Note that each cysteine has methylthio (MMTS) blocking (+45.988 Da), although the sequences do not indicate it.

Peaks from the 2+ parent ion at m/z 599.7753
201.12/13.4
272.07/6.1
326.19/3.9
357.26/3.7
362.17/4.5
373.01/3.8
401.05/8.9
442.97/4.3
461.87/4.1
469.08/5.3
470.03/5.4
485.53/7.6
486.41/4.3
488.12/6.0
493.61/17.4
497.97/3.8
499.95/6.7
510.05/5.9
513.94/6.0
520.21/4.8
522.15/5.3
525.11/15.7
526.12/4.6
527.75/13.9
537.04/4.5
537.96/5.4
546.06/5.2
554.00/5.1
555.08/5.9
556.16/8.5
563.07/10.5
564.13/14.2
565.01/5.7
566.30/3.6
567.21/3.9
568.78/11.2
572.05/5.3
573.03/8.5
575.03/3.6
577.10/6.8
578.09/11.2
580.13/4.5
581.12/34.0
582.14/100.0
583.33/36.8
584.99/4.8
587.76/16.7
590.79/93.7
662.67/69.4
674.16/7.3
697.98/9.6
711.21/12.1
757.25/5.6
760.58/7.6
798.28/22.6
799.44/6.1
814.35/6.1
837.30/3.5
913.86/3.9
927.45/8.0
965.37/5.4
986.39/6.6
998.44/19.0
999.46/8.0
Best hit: VLSTTDACQSK
Confidence: probable
Molecular formula: C47H83N13O19S2 | Share of listed intensity explained: 43% | Bond coverage: 5 of 10 | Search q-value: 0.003 | Source protein: Aspartic protease 10 (hrg-7, Q18020) | Position in protein: 141-151 | Organism: Caenorhabditis elegans | Residues whose order the peaks leave open: V1-L2, S3-T4, T5-D6, A7-C8, S10-K11
Ion assignments: 272.07 is a3+; 362.17 is y3+; 401.05 is b4+; 493.61 is y9++; 564.13 is y5-H2O+; 565.01 is y5-H2O+ isotope; 582.14 is y5+; 583.33 is y5+ isotope; 590.79 is precursor-H2O++; 798.28 is y7+; 799.44 is y7+ isotope; 837.30 is b8+; 965.37 is b9+; 986.39 is y9+

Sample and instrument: The study covers Caenorhabditis elegans and Homo sapiens. The sample: material: whole worms; genotype: HA::PAQR-2 (endogenous tag); extract: anti-HA immunoprecipitate; method: Orbitrap Fusion, CID ion trap. The peptides come from proteins digested with trypsin. The fragmentation method was CID. Expect fragment mass errors of up to 0.5 m/z.